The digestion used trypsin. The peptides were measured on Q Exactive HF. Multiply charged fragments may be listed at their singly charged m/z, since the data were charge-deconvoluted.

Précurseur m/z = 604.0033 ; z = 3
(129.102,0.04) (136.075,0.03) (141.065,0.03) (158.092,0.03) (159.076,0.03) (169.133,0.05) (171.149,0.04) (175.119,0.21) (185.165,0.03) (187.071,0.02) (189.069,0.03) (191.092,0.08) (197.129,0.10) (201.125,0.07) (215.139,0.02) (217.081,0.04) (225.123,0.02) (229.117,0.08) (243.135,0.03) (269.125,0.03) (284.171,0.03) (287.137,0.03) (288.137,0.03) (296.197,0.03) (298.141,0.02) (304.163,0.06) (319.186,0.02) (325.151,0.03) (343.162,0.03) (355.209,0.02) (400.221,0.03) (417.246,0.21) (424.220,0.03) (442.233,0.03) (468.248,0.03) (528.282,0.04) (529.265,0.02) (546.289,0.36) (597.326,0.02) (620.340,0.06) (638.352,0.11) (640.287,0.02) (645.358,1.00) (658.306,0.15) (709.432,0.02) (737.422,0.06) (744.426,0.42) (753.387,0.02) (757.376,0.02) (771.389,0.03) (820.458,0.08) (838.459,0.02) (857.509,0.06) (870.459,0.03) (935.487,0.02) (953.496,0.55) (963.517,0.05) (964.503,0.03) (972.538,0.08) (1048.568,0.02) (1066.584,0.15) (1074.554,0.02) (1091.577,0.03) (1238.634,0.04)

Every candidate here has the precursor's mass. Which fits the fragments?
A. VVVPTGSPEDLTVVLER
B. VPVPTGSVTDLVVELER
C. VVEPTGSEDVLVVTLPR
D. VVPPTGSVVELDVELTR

Candidate B, VPVPTGSVTDLVVELER.

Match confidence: high, 99%
Explained peaks:
- internal-TG-H2O, 141.065
- y1-NH3+, 158.092
- internal-TG, 159.076
- a2+, 169.133
- y1+, 175.119
- b2+, 197.129
- internal-VT, 201.125
- internal-EL-CO, 215.139
- internal-TD, 217.081
- internal-EL-H2O, 225.123
- internal-DL, 229.117
- internal-EL, 243.135
- y2-NH3+, 287.137
- b3+, 296.197
- y2+, 304.163
- internal-PTGS, 343.162
- y3-NH3+, 400.221
- y3+, 417.246
- internal-PTGSV, 442.233
- y4-H2O+, 528.282
- y4-NH3+, 529.265
- y4+, 546.289
- b7-H2O+, 620.340
- b7+, 638.352
- y5+, 645.358
- b8+, 737.422
- y6+, 744.426
- b9-H2O+, 820.458
- y7+, 857.509
- b10-H2O+, 935.487
- b10+, 953.496
- y8+, 972.538
- b11-H2O+, 1048.568
- b11+, 1066.584